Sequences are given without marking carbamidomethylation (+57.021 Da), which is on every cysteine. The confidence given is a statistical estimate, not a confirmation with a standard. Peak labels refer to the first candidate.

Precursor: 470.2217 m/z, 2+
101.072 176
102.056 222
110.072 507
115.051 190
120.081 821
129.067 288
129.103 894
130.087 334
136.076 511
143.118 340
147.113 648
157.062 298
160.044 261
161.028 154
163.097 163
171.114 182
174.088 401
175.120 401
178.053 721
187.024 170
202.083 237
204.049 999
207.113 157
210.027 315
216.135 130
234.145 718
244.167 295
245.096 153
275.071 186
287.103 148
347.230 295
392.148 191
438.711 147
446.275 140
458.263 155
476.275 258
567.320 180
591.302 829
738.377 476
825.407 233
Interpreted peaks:
- y1, 147.113
- y2, 234.145
- y3, 347.230
- y4, 476.275
- y5, 591.302
- y6, 738.377
- y7, 825.407
- b2, 202.083
- y1-H2O, 129.103
- y1-NH3, 130.087
- y2-H2O, 216.135
- y4-H2O, 458.263
- a2, 174.088
- internal FDE, 392.148
- immonium E, 102.056
- immonium F, 120.081
Sequence: NSFDELSK
Conf.: good
Mods: none | Elemental formula: C40H62N10O16 | Precursor error: -6.0 ppm | Matched intensity: 49% | Backbone bonds with an ion: 7 of 7 | Source protein: E3 ubiquitin-protein ligase UBR4 (UBR4, Q5T4S7) | Position in protein: 3809-3816 | Order taken from the database: none

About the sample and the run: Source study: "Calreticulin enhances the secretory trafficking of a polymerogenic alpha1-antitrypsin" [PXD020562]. Species sampled: Homo sapiens. Experimental condition: strain: Huh7.5; material: hepatoma cells; treatment: transfected with eYFP-ATZ; extract: GFP-Trap pull-down of eYFP-ATZ. Protease: trypsin. Fragmentation mode: HCD.